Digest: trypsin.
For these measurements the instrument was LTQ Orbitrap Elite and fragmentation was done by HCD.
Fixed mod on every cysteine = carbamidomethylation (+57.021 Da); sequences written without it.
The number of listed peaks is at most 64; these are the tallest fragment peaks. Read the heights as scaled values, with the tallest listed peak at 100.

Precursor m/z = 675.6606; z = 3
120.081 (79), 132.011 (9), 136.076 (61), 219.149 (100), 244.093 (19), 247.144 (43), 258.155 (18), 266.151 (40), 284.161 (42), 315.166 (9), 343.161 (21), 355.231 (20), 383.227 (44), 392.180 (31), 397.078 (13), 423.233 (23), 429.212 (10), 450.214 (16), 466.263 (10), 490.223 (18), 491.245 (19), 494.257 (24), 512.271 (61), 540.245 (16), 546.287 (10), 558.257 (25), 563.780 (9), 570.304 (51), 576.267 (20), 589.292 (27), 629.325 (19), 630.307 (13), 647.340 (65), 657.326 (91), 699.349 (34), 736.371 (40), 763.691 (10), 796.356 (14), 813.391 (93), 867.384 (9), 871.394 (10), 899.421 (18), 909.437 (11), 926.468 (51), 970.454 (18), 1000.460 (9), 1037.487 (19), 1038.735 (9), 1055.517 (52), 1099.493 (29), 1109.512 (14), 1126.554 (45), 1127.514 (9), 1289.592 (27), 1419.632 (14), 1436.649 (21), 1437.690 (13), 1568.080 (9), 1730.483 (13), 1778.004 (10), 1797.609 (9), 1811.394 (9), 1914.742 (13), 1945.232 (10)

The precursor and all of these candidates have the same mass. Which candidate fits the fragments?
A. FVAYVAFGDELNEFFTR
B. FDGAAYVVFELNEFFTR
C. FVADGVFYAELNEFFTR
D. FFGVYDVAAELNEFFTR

Candidate C. Looking at matched b and y ions, we get 9 for A, 8 for B, 16 for C and 11 for D.

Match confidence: very strong
Annotated peaks:
120.08,imm F
136.08,imm Y
219.15,a2
244.09,internal NE
247.14,b2
258.16,y2-H2O
343.16,internal VADG
423.23,y3
490.22,b5
563.78,y9^2
570.30,y4
589.29,b6
699.35,y5
736.37,b7
796.36,y6-NH3
813.39,y6
899.42,b8
909.44,y7-NH3
926.47,y7
970.45,b9
1037.49,y8-H2O
1055.52,y8
1099.49,b10
1109.51,y9-NH3
1126.55,y9
1289.59,y10
1419.63,y11-NH3
1437.69,b13-H2O